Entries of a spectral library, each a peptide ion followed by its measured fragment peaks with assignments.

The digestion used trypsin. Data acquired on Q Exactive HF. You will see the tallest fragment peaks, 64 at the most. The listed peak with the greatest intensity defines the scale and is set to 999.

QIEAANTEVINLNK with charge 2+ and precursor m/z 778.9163
129.066 84
129.102 999 y1-H2O
147.113 94 y1
169.133 49
174.160 748
196.144 200
197.128 366
201.087 133 internal EA
214.155 724 a2
216.098 77 internal NT
224.140 130 b2-H2O
225.123 313 b2-NH3
226.118 90
228.134 122 internal IN
242.150 238 b2
242.186 61
261.156 258 y2
272.172 61
353.182 154 b3-H2O
354.165 438 b3-NH3
371.193 120 b3
374.240 126 y3
424.219 103 b4-H2O
425.202 332 b4-NH3
442.230 69 b4
471.256 57 y4-NH3
488.282 427 y4
496.240 70 b5-NH3
550.837 89
561.828 64
563.272 46
580.770 47
601.367 286 y5
609.300 48 b6-H2O
700.433 224 y6
705.850 47
707.384 92
711.330 74 b7-NH3
734.885 70
739.384 78
760.900 61
761.400 142
769.912 594 precursor-H2O++
810.919 140
829.476 132 y7
839.388 71 b8-H2O
930.526 238 y8
938.461 139 b9-H2O
1026.555 61 y9-H2O
1027.543 133 y9-NH3
1044.569 361 y9
1051.539 87 b10-H2O
1098.582 76 y10-NH3
1115.605 316 y10
1166.586 47
1169.614 48 y11-NH3
1186.643 214 y11
1279.664 56 b12-NH3
1297.671 61 y12-H2O
1298.671 82 y12-H2O isotope
1315.686 449 y12
1359.689 77
1411.714 57
1429.748 55
Chance of being right: 99%

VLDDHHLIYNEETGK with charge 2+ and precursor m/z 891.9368
120.009 101
124.887 86
128.484 87
129.102 452 y1-H2O
132.188 88
138.533 105
147.112 119 y1
154.737 101
158.964 283
174.160 258
176.453 111
185.165 335 a2
204.134 411 y2
208.199 130
213.159 141 b2
275.125 218 internal HH
289.968 120
296.123 127
305.181 833 y3
462.167 152
470.888 161
506.848 158
552.277 486 a5
580.272 531 b5
602.301 175 y10++
670.833 886 y11++
675.827 318
677.310 330 y6
689.335 357 a6
700.733 178
717.330 820 b6
728.347 321 y12++
732.344 177
736.275 202
785.856 239 y13++
812.425 495
819.382 208
830.415 641 b7
840.368 802 y7
842.397 187 y14++
882.927 814 precursor-H2O++
896.478 400
918.458 252
943.495 538 b8
953.455 999 y8
982.463 251
1066.542 743 y9
1106.561 332 b9
1203.597 647 y10
1602.727 188
Chance of being right: 99%

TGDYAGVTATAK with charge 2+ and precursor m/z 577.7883
129.103 160 y1-H2O
130.086 70 y1-NH3
131.082 93 a2
136.076 510 imm. Y
141.066 136 b2-H2O
147.113 106 y1
158.964 90
159.077 274 b2
169.061 138
173.092 74 internal TA
174.160 67
175.119 93
186.087 207
189.087 111
207.113 96
218.150 86 y2
251.103 199
256.093 162 b3-H2O
274.103 844 b3
274.117 58
300.119 65
310.177 116
319.198 126 y3
355.070 89
367.125 70
376.198 66
385.135 82
390.236 96 y4
407.157 58 internal GDYA
409.172 145 a4
437.167 64 b4
462.198 62
468.245 190
490.194 93 b5-H2O
491.283 274 y5
518.248 64
521.759 90
537.807 59
546.722 79
555.730 151
569.287 73
581.330 113
590.351 122 y6
595.278 93
620.790 58
647.372 999 y7
652.789 77
675.817 111
676.310 132
682.378 261
708.306 77
716.817 64
718.409 892 y8
728.370 105
735.407 65
741.364 59
753.415 456
773.360 72
792.366 76
881.473 409 y9
882.464 269
969.490 476
996.498 216 y10
1053.524 105 y11
Chance of being right: 99%

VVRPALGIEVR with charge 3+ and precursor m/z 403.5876
120.081 251
129.018 50
129.102 281
130.086 65
136.075 156
143.118 221 internal LG-CO
147.113 45
156.076 50
157.133 196 internal AL-CO
158.092 88 y1-NH3
169.097 51 internal PA
171.112 130 internal LG
171.138 62
171.149 136 a2
174.160 68
175.119 324 y1
183.149 69
185.080 132
185.128 143 internal AL
201.122 57
215.138 45
239.150 67
248.173 68
257.160 49 y2-NH3
262.171 79 b5++
267.062 50
274.187 520 y2
299.061 110
300.154 57 internal GIE
304.715 102
322.187 286
330.204 53
338.217 50 b3-NH3
344.204 46
346.696 68
355.246 90 b3
360.194 45
376.208 58
384.992 89
385.218 78 y3-H2O
386.197 54
392.185 56
395.208 60
435.980 49
495.338 288 a5
498.281 100
505.809 378 y9++
516.313 143 y4
520.312 70
523.334 999 b5
552.242 77
555.342 629 y10++
563.282 93
573.334 936 y5
608.423 138 a6
623.277 377
633.396 58
636.416 191 b6
665.441 65 a7
686.417 117 y6
693.438 575 b7
694.312 283
836.490 57 y8-H2O
854.510 86 y8
Chance of being right: 99%

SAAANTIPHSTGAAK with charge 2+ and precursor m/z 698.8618
129.102 65 y1-H2O
130.617 20
131.081 73 a2
131.927 37
136.076 37
139.473 23
139.770 23
147.872 27
158.964 526
159.076 121 b2
161.401 30
185.092 59
186.087 31 internal AN
189.141 28
199.044 28
230.113 198 b3
235.119 36 internal PH
259.892 35
280.669 36
282.108 44
284.052 36
301.151 60 b4
340.160 57
369.119 49
426.951 87
455.237 40
474.501 47
480.219 67 internal PHSTG
481.202 65
486.908 43
490.221 53
493.733 80
498.229 120 b6-H2O
516.240 68 b6
534.286 156 y6
536.628 40
537.233 99
565.227 135
565.757 47
569.863 53
584.309 89 y12++
611.315 93 b7-H2O
622.294 70
627.206 49
671.347 54 y7
768.399 999 y8
783.368 53
867.398 47
881.485 141 y9
904.281 59
944.383 52
982.532 64 y10
1096.574 110 y11
1177.168 54
Chance of being right: 99%